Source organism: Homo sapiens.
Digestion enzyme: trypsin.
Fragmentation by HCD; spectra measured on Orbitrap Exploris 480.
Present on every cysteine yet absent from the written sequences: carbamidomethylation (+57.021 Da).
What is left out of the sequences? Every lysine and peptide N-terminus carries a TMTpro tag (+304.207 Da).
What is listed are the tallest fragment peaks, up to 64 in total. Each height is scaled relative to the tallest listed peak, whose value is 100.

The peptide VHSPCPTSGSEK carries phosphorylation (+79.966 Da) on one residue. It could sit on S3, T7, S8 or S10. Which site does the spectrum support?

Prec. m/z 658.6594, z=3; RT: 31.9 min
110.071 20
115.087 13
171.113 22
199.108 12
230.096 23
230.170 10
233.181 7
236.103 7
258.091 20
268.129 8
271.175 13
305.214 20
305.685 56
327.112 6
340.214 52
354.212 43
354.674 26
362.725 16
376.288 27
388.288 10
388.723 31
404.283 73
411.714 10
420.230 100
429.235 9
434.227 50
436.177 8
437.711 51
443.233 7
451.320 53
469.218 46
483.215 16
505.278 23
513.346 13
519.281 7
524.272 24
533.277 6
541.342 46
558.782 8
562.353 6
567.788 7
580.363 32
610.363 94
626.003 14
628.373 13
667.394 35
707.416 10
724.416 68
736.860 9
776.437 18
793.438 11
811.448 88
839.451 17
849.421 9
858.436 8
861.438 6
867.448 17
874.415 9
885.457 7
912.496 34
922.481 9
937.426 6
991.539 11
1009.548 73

Supporting ion data: b3^2+ at 354.674, y6 at 912.496 and y7 at 1009.548. Fit: S3, not T7. y5 at 811.448, y6 at 912.496 and y7 at 1009.548 can be explained by S3 but not by S8. The signal assigned to y4 at 724.416, y5 at 811.448 and y7 at 1009.548 is compatible with S3 and not with S10. Site assignment: S3 (VHS[Phospho]PCPTSGSEK).

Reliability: near certain, 99%
Peak assignments: 610.36 = b3-H3PO4, 811.45 = y5, 1009.55 = y7, 404.28 = b1, 724.42 = y4, 305.69 = b3-H3PO4^2+, 451.32 = y1, 434.23 = b5-H3PO4^2+, 541.34 = b2, 354.21 = b4-H3PO4^2+, 667.39 = y3, 912.50 = y6, 580.36 = y2, 376.29 = a1, 354.67 = b3^2+, 230.10 = int PC-CO, 505.28 = y7^2+, 171.11 = int PT-CO, 305.21 = cleaved tag, 110.07 = imm. H, 258.09 = int PC, 867.45 = b5-H3PO4, 483.22 = b5^2+, 626.00 = prec-H3PO4^3+, 513.35 = a2, 271.18 = b2^2+, 199.11 = int PT, 793.44 = y5-H2O, 991.54 = y7-H2O, 707.42 = b4-H3PO4, 736.86 = y11-H3PO4^2+, 562.35 = y2-H2O, 533.28 = b7-H3PO4^2+